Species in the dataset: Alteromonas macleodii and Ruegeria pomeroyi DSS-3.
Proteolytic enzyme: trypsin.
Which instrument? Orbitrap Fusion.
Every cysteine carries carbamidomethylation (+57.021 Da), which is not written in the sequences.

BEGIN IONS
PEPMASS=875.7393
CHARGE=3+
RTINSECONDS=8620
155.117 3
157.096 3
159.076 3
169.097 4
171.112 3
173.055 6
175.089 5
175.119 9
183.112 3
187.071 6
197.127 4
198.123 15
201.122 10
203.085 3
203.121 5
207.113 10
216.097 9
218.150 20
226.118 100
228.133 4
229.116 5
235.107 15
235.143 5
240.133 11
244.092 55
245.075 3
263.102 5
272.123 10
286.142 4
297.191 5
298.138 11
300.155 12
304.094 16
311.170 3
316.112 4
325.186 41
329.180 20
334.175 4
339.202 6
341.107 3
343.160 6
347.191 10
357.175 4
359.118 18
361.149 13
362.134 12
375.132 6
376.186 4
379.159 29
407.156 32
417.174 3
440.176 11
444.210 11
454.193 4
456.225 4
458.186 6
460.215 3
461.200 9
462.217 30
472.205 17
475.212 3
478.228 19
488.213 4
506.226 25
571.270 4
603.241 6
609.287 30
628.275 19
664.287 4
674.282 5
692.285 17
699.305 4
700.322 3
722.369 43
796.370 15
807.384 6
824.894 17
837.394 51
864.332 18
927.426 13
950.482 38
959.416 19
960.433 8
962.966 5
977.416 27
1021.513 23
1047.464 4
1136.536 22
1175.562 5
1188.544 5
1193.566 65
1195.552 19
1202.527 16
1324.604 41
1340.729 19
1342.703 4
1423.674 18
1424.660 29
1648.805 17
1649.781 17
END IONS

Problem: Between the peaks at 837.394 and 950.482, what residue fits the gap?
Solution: The separation is 113.088, consistent with leucine or isoleucine (L/I) at residue mass 113.084.

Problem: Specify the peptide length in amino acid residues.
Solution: It has 25 residues.

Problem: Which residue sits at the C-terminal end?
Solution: K, lysine.

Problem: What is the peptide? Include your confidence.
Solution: GDAYVGEGDIPQVMGDALDLFDEAK (99%)

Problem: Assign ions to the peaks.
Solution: internal PQ (226.118), y11 (1193.566), b3 (244.092), y7 (837.394), y6 (722.369), y12 (1324.604), internal PQV (325.186), y8 (950.482), b4 (407.156), y4 (462.217), y5 (609.287), a4 (379.159), b10 (977.416), b5 (506.226), y9 (1021.513), y10 (1136.536), y3-H2O (329.180), y2 (218.150), internal PQVMGD (628.275), b10-H2O (959.416), a5 (478.228), internal GEGD (359.118), b9 (864.332), y13 (1423.674), y15^2 (824.894), b7 (692.285), internal MGD (304.094), b12 (1202.527), internal AY (235.107), internal PQ-CO (198.123), internal DAL (300.155), y4-H2O (444.210), internal AY-CO (207.113), y3 (347.191), y2-NH3 (201.122), a3 (216.097), internal MGDA (375.132), internal DA (187.071), internal VGEG (343.160), b2 (173.055), internal IPQ (339.202), internal FD (263.102), internal DI (229.116), b7-H2O (674.282), y11-H2O (1175.562), internal AYV (334.175), internal DLF (376.186), internal PQVM (456.225), internal QV (228.133), a7 (664.287), b5-H2O (488.213), internal GDAL (357.175), internal DEA (316.112), internal VG (157.096), internal DE (245.075), internal DA-CO (159.076)

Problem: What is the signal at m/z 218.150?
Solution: The ion observed at m/z 218.150 is y2. It represents the last 2 residues (AK), charge 1+.

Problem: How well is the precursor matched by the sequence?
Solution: With a calculated m/z of 875.7390, the error comes to +0.3 ppm.

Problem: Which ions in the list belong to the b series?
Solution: b2, b3, b4, b5, b7, b9, b10 and b12.

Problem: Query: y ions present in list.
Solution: y2, y3, y4, y5, y6, y7, y8, y9, y10, y11, y12, y13 and y15.